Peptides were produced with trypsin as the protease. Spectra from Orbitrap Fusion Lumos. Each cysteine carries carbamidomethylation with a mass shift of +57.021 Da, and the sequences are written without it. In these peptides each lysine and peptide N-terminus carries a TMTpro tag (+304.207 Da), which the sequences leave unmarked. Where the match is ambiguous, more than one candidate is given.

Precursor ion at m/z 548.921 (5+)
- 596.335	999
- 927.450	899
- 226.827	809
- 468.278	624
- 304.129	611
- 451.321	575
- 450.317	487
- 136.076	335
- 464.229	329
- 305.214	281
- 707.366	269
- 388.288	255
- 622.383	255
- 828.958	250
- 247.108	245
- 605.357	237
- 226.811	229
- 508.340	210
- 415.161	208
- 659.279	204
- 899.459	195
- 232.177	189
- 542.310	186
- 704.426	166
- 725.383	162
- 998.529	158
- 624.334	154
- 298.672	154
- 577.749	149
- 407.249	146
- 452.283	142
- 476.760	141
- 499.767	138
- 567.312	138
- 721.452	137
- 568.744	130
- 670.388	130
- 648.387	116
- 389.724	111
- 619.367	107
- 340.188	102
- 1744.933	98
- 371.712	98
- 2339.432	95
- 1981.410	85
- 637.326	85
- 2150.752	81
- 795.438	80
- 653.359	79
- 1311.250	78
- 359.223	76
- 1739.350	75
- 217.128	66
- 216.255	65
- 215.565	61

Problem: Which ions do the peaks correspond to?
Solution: cleaved tag 305.214 | y1 451.321 | b1 452.283 | y2 508.340 | b2 567.312 | a3 596.335 | y3-NH3 605.357 | y3 622.383 | b3 624.334 | y4-NH3 704.426 | b4-H2O 707.366 | y4 721.452 | b4 725.383 | b10 2+ 828.958

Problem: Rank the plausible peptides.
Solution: FDGTVEVKDGHLIVNGK
Match confidence: secure, 99%

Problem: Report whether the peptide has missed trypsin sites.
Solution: Count: 1. Location: after K8.